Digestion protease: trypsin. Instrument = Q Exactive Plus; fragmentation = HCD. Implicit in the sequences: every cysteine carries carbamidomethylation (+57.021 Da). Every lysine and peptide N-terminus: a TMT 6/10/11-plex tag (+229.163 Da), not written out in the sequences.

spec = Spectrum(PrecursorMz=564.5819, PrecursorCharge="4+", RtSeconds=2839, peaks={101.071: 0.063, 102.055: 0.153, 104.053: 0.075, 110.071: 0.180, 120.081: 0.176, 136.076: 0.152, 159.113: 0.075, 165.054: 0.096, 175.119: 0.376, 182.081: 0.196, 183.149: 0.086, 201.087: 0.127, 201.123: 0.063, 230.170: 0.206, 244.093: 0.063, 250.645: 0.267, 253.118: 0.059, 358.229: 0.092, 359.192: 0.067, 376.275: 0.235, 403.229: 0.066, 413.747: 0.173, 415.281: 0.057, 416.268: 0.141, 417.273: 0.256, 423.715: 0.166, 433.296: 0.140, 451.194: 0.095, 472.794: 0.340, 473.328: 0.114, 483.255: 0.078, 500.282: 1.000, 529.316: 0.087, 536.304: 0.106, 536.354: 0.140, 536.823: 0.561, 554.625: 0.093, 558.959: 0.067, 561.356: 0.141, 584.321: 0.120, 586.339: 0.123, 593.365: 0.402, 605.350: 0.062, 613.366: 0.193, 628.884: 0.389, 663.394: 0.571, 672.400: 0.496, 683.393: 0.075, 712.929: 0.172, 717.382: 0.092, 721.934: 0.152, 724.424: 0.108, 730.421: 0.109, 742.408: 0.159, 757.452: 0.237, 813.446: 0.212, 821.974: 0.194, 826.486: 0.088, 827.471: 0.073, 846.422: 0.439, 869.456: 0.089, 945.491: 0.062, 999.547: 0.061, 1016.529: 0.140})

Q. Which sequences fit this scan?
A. EKLDQLASVAEIPIDR, 98%

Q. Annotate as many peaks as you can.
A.
175.119 → y_1 +R
403.229 → y_3 +ID
500.282 → y_4 +P
250.645 → y_4^2+
613.366 → y_5 +I
742.408 → y_6 +E
813.446 → y_7 +A
999.547 → y_9 +SV
415.281 → b_3^2+ +EKL
472.794 → b_4^2+ +D
536.823 → b_5^2+ +Q
593.365 → b_6^2+ +L
628.884 → b_7^2+ +A
672.400 → b_8^2+ +S
721.934 → b_9^2+ +V
757.452 → b_10^2+ +A
821.974 → b_11^2+ +E
483.255 → y_4-17
663.394 → b_8-18^2+
712.929 → b_9-18^2+
201.087 → int. AE
244.093 → int. DQ
101.071 → immonium Q
102.055 → immonium E
230.170 → intact tag